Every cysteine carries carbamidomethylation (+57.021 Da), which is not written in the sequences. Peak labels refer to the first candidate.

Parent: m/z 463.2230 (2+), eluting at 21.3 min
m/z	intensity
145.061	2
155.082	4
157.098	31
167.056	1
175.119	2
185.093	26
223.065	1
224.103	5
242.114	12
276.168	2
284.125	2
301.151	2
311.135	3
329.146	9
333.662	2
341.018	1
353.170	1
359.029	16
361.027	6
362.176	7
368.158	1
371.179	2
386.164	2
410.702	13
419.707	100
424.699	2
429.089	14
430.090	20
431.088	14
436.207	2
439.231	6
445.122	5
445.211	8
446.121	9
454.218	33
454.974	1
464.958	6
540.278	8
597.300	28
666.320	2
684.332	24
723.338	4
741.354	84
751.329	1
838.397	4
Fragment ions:
| m/z | ion |
|---|---|
| 175.119 | y1 |
| 276.168 | y2 |
| 439.231 | y3 |
| 540.278 | y4 |
| 597.300 | y5 |
| 684.332 | y6 |
| 741.354 | y7 |
| 371.179 | y7 2+ |
| 419.707 | y8 2+ |
| 185.093 | b2 |
| 242.114 | b3 |
| 329.146 | b4 |
| 386.164 | b5 |
| 751.329 | b8 |
| 666.320 | y6-H2O |
| 333.662 | y6-H2O 2+ |
| 723.338 | y7-H2O |
| 362.176 | y7-H2O 2+ |
| 410.702 | y8-H2O 2+ |
| 224.103 | b3-H2O |
| 311.135 | b4-H2O |
| 368.158 | b5-H2O |
| 157.098 | a2 |
| 301.151 | a4 |
| 454.218 | precursor-H2O 2+ |
| 145.061 | internal GS |
| 155.082 | internal PG |
Matches:
1. SPGSGTYTR - 99%
Error: +1.4 ppm
Backbone bonds with an ion: 8 of 8
Protein match: Exosome complex component CSL4 (EXOSC1, Q9Y3B2)
Organism: Homo sapiens
Measured neutral mass: 924.431 Da

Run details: Sample source (organism): Homo sapiens. Fragmentation: HCD.